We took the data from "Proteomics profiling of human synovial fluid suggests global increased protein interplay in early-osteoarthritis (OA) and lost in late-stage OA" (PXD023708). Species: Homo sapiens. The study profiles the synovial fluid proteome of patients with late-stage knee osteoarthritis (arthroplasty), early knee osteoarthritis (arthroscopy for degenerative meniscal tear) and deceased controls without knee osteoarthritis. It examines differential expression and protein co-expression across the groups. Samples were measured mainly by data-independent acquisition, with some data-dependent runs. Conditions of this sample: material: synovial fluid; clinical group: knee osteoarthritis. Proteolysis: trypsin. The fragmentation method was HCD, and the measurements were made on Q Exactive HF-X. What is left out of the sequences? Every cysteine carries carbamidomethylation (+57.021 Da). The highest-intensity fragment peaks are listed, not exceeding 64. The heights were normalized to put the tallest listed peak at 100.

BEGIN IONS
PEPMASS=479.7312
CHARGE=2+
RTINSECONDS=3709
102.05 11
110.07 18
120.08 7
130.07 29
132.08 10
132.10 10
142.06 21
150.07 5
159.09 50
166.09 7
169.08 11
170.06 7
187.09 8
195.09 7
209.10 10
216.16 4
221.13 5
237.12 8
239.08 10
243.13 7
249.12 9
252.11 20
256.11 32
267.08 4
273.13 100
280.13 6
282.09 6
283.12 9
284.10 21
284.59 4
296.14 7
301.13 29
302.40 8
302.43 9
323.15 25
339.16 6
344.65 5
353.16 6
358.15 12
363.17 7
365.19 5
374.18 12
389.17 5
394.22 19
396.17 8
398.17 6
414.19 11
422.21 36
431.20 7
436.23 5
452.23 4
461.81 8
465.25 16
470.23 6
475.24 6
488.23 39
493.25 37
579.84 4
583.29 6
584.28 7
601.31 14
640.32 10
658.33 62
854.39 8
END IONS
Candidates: {"NWGLGGHAF": "very high"}
Molecular formula: C45H59N13O11 | Share of listed intensity explained: 52% | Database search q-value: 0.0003 | Source protein: Coagulation factor XII (F12, P00748) | Location: 257-265 | Taxon: Homo sapiens
Ion assignments:
m/z 273.13: a2
m/z 658.33: y7
m/z 159.09: Imm-W
m/z 488.23: y5
m/z 301.13: b2
m/z 323.15: int(GGHA)
m/z 284.10: b2-NH3
m/z 252.11: int(GGH)
m/z 110.07: Imm-H
m/z 601.31: y6
m/z 358.15: b3
m/z 374.18: y3
m/z 209.10: int(HA)
m/z 283.12: b2-H2O
m/z 237.12: y2
m/z 120.08: Imm-F
m/z 195.09: int(GH)
m/z 431.20: y4
m/z 166.09: y1
m/z 353.16: b7-NH3++
m/z 365.19: int(LGGH)